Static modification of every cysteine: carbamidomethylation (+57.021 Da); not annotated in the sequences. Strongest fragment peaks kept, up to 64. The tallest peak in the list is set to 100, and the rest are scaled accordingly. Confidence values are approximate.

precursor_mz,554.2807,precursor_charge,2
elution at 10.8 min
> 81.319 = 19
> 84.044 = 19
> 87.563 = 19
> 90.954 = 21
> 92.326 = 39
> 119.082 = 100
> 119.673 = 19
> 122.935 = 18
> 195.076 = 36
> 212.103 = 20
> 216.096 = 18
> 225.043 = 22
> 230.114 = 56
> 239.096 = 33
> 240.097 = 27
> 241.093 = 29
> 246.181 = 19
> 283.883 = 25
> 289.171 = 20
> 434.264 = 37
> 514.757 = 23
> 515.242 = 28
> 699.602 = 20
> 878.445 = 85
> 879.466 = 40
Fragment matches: 84.044: imm E-H2O, 212.103: b2-H2O, 230.114: b2, 246.181: y2, 434.264: y4, 878.445: y8
Plausible peptides:
1) TQDESISTVK 90%
Modified residues: none; Calculated mass: 1106.5455 Da; Error: +1.2 ppm; Explained intensity: 30%; Cleavages seen: 3 of 9

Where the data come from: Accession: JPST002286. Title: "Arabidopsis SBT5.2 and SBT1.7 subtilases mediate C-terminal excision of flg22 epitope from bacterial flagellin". Sample conditions: organism: Arabidopsis thaliana; strain: Columbia; material: native 2D gel piece of submerged culture medium; genotype: wild type; medium: B5 liquid medium with 1% sucrose; extract: in-gel Lys-C/trypsin digest. Cleavage enzyme: trypsin. Note that the data were acquired on Q Exactive with HCD fragmentation.